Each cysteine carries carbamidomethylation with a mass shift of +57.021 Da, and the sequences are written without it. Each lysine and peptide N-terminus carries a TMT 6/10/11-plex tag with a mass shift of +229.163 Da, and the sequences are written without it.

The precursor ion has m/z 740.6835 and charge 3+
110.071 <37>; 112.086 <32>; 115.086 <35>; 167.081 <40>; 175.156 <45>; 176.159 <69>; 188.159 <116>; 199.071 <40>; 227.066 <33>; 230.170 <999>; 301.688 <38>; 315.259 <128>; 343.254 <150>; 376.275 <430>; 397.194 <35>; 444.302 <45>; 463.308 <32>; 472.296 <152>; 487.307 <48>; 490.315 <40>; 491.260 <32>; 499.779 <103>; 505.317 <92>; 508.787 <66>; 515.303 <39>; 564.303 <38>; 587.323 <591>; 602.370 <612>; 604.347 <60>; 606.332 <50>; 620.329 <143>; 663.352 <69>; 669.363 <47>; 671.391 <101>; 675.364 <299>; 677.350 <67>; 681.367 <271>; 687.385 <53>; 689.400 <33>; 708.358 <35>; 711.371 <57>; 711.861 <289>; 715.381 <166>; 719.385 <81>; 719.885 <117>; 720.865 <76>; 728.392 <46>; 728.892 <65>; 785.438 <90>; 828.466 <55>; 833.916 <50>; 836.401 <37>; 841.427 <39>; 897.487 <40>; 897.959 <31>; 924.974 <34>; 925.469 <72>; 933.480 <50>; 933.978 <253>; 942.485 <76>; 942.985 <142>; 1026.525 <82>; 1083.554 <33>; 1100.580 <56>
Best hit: LEDQLS(ph)EGRNS(ph)PEK
Confidence in the match: almost certain
Modifications: phosphorylation on S6 and phosphorylation on S11; Calculated mass: 2219.0278 Da; Error: +0.4 ppm; Bond coverage: 8 of 13; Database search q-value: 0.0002; Source protein: Zinc finger protein 318 (ZNF318, Q5VUA4); Location: 1233-1246; Taxon: Homo sapiens; Order not fixed by the main ion series: S6-S11
Labelled peaks:
- 112.086: immonium R-NH3
- 230.170: cleaved tag
- 301.688: y3 2+
- 315.259: a1
- 343.254: b1
- 376.275: y1
- 444.302: a2
- 472.296: b2
- 487.307: y2-H2O
- 499.779: y7-H3PO4 2+
- 505.317: y2
- 564.303: y8-H3PO4 2+
- 587.323: b3
- 602.370: y3
- 620.329: b9-H3PO4 2+
- 671.391: y4-H3PO4
- 677.350: b10-H3PO4 2+
- 687.385: a4
- 715.381: b4
- 785.438: y5-H3PO4
- 828.466: b5
- 897.487: b6-H3PO4
- 1026.525: b7-H3PO4
- 1083.554: b8-H3PO4

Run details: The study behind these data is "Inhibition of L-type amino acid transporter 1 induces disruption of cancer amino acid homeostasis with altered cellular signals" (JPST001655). This sample is of Homo sapiens origin. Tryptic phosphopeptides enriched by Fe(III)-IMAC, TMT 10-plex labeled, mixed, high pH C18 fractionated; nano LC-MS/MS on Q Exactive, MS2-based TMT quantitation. Conditions of this sample: material: biliary tract cancer cells; strain: KKU-100; time: 30 min; extract: Fe(III)-IMAC phosphopeptide enrichment. Enzyme used for proteolysis: trypsin. MS instrument: Q Exactive.